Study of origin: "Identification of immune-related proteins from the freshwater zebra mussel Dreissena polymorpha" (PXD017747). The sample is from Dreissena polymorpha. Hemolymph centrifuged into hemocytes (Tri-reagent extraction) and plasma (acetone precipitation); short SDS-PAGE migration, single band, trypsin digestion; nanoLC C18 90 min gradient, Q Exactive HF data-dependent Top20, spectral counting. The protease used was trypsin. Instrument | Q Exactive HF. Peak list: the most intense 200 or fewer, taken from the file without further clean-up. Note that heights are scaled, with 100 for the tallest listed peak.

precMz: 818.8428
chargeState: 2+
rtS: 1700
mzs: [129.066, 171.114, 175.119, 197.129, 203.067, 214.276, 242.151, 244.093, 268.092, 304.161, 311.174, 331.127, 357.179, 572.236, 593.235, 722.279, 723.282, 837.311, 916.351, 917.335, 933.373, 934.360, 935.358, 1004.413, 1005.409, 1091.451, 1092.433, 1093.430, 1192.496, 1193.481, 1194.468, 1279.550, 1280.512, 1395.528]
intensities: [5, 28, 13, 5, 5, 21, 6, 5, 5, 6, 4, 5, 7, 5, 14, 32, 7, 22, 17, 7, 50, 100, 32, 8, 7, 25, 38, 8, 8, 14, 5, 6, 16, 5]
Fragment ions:
y1 +R 175.12
y2 +E 304.16
y4 +C[+57.0215]E 593.24
y5 +E 722.28
y6 +N[+0.9840] 837.31
y7 +P 934.36
y9 +SA 1092.43
y10 +T 1193.48
y11 +S 1280.51
y12 +D 1395.53
b2 +IG 171.11
b3 +A 242.15
b4 +D 357.18
y7-H2O 916.35
y7-NH3 917.34
internal GA 129.07
internal DS 203.07
internal GAD 244.09
internal GADS 331.13
y5 isotope 723.28
y7 isotope 935.36
y9 isotope 1093.43
Top candidate: IGADSTSAPN[+0.9840]EC[+57.0215]EER
Conf.: 90%
Mods: deamidation on N10 and carbamidomethylation on C12; Formula: C63H101N19O30S; Monoisotopic mass: 1635.6682 Da; Matched intensity: 72%; Cleavages seen: 11 of 14; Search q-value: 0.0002; Neutral mass: 1635.671 Da